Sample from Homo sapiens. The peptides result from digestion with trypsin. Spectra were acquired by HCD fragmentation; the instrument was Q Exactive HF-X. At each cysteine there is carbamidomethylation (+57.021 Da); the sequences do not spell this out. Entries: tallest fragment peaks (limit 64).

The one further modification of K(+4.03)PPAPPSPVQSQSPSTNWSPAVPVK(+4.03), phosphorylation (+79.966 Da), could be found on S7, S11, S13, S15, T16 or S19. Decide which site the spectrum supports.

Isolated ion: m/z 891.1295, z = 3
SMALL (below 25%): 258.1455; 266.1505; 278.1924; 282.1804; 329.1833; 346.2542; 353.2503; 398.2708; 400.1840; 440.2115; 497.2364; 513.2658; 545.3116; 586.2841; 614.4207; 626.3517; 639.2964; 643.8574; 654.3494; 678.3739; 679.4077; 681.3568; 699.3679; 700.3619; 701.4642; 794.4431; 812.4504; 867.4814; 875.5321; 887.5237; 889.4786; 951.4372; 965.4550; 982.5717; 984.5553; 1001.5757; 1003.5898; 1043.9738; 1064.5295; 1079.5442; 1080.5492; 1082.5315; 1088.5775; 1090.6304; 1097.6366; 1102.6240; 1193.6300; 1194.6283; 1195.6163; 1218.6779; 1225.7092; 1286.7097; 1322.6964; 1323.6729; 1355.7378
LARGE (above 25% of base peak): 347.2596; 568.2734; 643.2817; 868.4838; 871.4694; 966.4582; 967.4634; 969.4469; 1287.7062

site: S13 | peptide: K(+4.03)PPAPPSPVQSQS(+79.97)PSTNWSPAVPVK(+4.03). b11 at 1090.6304 and b12 at 1218.6779 can be matched with the modification on S13, but not with it on S11. Localization to S13 is in line with y12^2 at 643.8574 and y12 at 1286.7097; localization to S15 is not. A fit to y12^2 at 643.8574, y10 at 1102.6240 and y12 at 1286.7097 is obtained with S13 and not with T16.

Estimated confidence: 0.98
Fragment assignments: [(347.26, "y3"), (1287.71, "b13-H3PO4"), (614.42, "y6"), (1003.59, "b10"), (1286.71, "y12"), (875.53, "b9"), (398.27, "b4"), (984.56, "y9-NH3"), (887.52, "y8"), (1001.58, "y9"), (1218.68, "b12"), (643.86, "y12^2"), (1102.62, "y10"), (679.41, "b7"), (678.37, "y13-H3PO4^2"), (400.18, "int(PSTN)"), (1090.63, "b11"), (266.15, "int(PPA)"), (1088.58, "y21-H3PO4^2"), (1355.74, "y13-H3PO4")]